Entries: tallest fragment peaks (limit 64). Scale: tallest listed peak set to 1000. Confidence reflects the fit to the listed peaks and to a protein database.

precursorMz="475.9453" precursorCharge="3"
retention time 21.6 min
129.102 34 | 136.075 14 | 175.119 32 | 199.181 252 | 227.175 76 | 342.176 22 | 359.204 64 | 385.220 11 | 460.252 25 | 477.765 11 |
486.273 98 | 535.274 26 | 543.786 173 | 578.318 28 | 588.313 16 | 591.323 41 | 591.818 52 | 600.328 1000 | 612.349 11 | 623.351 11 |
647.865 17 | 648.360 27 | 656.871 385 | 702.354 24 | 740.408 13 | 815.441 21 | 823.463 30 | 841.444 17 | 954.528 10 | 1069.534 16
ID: LLIDRINQTPSR (prob. 99%)
Mods: none; Calculated mass: 1424.8100 Da; Mass error: +2.9 ppm; Bond coverage: 10 of 11; From protein: AMP nucleosidase (Amuc_1504, B2UL52); Location: 333-344; Taxon: Akkermansia muciniphila; Neutral mass: 1424.814 Da; Residues the ladder does not order: P10-S11
Fragment annotation: 175.119 y1 | 199.181 a2 | 227.175 b2 | 342.176 y3-NH3 | 359.204 y3 | 385.220 internal-IDR | 460.252 y4 | 486.273 y8^2 | 535.274 y9-NH3^2 | 543.786 y9^2 | 588.313 y5 | 591.323 y10-H2O^2 | 591.818 y10-NH3^2 | 600.328 y10^2 | 647.865 y11-H2O^2 | 648.360 y11-NH3^2 | 656.871 y11^2 | 702.354 y6 | 815.441 y7 | 1069.534 y9-NH3

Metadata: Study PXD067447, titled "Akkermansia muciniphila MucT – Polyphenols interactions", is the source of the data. The biological material was derived from Akkermansia muciniphila ATCC BAA-835. The proteins had been digested by trypsin. Spectra were recorded on Orbitrap Exploris 480 using HCD fragmentation.